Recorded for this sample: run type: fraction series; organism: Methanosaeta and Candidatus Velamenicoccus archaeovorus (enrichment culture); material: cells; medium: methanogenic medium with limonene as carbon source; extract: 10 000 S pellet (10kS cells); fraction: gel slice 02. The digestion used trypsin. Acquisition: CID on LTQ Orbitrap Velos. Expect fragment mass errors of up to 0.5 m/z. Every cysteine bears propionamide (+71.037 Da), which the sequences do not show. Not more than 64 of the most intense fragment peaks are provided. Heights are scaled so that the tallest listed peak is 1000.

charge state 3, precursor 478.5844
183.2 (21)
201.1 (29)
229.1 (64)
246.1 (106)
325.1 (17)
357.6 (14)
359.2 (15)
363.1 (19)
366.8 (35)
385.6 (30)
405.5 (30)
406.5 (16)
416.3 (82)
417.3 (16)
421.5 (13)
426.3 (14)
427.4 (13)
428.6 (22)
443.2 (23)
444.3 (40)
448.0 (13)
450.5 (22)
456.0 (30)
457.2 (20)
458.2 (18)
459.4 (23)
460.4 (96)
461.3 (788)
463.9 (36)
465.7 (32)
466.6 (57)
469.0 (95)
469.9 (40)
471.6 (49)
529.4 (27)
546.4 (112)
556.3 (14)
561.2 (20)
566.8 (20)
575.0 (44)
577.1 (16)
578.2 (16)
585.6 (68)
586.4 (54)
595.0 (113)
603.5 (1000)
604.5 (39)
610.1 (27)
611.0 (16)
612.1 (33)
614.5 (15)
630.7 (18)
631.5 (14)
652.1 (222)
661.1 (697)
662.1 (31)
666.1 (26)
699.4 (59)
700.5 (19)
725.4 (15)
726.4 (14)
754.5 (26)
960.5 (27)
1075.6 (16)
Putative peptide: IDGGFLVQDKDAR (confidence 99%)
Elemental formula: C62H100N18O21; Monoisotopic mass: 1432.7310 Da; Precursor error: +0.2 ppm; Backbone bonds with an ion: 6 of 12; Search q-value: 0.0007; Residues the ladder does not order: D2-G3, F5-L6, Q8-D11, A12-R13
Fragment matches: 246.1 is y2 | 366.8 is y6²⁺ | 416.3 is y7²⁺ | 546.4 is y9²⁺ | 575.0 is y10²⁺ | 595.0 is b11²⁺ | 603.5 is y11²⁺ or b6 | 652.1 is y12-H2O²⁺ | 661.1 is y12²⁺